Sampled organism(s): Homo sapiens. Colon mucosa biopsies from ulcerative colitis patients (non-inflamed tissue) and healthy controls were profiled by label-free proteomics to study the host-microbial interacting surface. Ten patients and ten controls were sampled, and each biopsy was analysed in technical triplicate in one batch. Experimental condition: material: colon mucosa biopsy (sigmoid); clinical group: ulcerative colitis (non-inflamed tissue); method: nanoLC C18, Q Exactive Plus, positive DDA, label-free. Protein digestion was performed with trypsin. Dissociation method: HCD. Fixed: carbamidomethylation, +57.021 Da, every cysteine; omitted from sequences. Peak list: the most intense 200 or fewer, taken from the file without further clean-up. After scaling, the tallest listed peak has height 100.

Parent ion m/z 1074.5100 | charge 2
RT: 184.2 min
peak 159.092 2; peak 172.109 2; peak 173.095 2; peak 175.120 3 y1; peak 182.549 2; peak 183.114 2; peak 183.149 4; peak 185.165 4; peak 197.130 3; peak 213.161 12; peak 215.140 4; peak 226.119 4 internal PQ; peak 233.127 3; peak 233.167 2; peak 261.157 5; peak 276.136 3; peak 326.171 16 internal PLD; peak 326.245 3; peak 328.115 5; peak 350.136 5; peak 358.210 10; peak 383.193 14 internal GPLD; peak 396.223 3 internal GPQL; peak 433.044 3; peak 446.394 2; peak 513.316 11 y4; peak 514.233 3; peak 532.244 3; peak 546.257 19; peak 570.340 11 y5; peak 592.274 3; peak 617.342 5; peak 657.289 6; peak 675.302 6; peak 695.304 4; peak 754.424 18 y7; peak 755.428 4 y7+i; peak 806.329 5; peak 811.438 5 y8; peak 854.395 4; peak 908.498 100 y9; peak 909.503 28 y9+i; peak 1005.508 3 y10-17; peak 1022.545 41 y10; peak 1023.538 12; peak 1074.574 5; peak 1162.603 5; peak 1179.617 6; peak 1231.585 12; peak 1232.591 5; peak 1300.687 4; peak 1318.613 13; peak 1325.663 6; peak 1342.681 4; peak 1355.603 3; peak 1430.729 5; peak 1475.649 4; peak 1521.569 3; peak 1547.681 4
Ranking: {"(+43.01)-SYGPLDMYRNPGPSGPQLR": "fairly high"}
Calculated mass: 2147.0218 Da; Precursor error: -7.6 ppm; Bonds covered: 7 of 18; Source protein: Syntaxin-12 (STX12, Q86Y82); Species: Homo sapiens; Measured neutral mass: 2147.005 Da; Stretches of unproven order: S1-R9, P13-S14, P16-L18